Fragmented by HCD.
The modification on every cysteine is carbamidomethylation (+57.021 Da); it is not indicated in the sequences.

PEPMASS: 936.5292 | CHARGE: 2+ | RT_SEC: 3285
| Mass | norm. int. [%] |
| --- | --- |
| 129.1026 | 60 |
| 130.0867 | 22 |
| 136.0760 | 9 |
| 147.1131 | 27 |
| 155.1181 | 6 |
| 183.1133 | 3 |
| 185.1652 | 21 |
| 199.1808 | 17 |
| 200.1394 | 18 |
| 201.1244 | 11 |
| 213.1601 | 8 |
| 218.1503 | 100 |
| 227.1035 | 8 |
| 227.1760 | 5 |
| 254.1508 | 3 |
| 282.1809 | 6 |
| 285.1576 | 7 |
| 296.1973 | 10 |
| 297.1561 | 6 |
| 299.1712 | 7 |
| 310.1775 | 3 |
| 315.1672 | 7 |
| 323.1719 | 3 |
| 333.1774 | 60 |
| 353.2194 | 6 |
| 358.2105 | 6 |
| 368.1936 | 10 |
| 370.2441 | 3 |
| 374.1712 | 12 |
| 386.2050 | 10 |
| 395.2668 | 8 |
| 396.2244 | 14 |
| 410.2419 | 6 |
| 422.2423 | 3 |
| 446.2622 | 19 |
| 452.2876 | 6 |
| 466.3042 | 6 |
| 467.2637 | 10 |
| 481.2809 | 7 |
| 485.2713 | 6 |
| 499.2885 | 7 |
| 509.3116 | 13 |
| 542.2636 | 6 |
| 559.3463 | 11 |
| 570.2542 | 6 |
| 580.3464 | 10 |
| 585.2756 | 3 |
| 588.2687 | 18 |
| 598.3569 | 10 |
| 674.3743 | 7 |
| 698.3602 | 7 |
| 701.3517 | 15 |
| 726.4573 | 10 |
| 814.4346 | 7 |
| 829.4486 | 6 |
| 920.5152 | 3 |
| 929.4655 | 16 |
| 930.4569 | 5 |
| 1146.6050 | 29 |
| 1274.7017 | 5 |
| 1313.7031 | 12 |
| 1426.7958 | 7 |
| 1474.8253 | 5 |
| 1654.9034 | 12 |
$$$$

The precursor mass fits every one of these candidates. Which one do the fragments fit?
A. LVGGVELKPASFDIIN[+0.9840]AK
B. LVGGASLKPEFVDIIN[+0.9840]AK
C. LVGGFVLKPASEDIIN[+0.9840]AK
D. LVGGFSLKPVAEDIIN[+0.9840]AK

Answer: B

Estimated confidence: almost certain
Interpreted peaks:
147.1131  y1+
218.1503  y2+
333.1774  y3+
446.2622  y4+
559.3463  y5+
674.3743  y6+
920.5152  y8+
1146.6050  y10+
1274.7017  y11+
1474.8253  y13+
213.1601  b2+
485.2713  b6+
598.3569  b7+
726.4573  b8+
1313.7031  b13+
1426.7958  b14+
1654.9034  b16+
129.1026  y1-H2O+
130.0867  y1-NH3+
200.1394  y2-H2O+
201.1244  y2-NH3+
315.1672  y3-H2O+
467.2637  b6-H2O+
580.3464  b7-H2O+
185.1652  a2+
199.1808  internal II-CO
227.1035  internal PE
227.1760  internal II
285.1576  internal VGGA
374.1712  internal PEF
588.2687  internal PEFVD
701.3517  internal PEFVDI